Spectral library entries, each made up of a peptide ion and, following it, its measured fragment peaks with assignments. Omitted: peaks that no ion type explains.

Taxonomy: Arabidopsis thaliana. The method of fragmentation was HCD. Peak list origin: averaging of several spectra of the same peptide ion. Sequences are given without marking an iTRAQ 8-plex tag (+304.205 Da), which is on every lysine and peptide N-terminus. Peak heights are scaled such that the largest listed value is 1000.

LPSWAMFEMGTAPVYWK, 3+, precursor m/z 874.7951
```text
104.052 160 imm. M
136.075 582 imm. Y
159.091 172 imm. W
169.133 277 PV-CO internal
197.128 224 PV internal
305.207 134 tag ion
390.305 80 a1
418.292 1000 b1
451.314 455 y1
602.379 115 b3
637.394 181 y2
788.455 93 b4
800.455 146 y3
859.495 375 b5
990.529 260 b6
```
Assignment confidence: 0.99

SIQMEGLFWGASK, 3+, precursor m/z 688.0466
```text
102.055 93 imm. E
159.091 1000 imm. W
305.211 118 tag ion
392.241 391 b1
451.314 389 y1
505.326 225 b2
538.345 161 y2
633.382 568 b3
666.404 307 y4
764.421 176 b4
893.464 186 b5
950.484 476 b6
```
Assignment confidence: 0.99

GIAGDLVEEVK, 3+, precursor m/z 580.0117
```text
102.054 103 imm. E
229.118 82 DL internal
244.091 79 AGD internal
305.208 111 tag ion
362.229 300 b1
451.313 523 y1
475.314 304 b2
546.350 118 b3
550.383 120 y2
718.399 1000 b5
831.481 268 b6
```
Assignment confidence: 0.99

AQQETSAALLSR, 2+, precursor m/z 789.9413
```text
158.092 166 y1-NH3
175.119 1000 y1
230.113 131 SAA internal
240.098 141 QE-H2O internal
245.124 324 y2-NH3
258.112 134 QE internal
262.149 208 y2
305.208 157 tag ion
348.247 128 a1
358.209 175 y3-NH3
375.237 128 y3
376.246 930 b1
504.302 421 b2
559.355 226 y5
630.401 193 y6
632.365 276 b3
717.429 285 y7
818.473 448 y8
947.513 333 y9
1020.511 189 b7
1058.548 130 y10-NH3
1075.576 341 y10
1091.562 174 b8
1186.615 167 b9-H2O
1203.632 242 y11
```
Assignment confidence: 0.99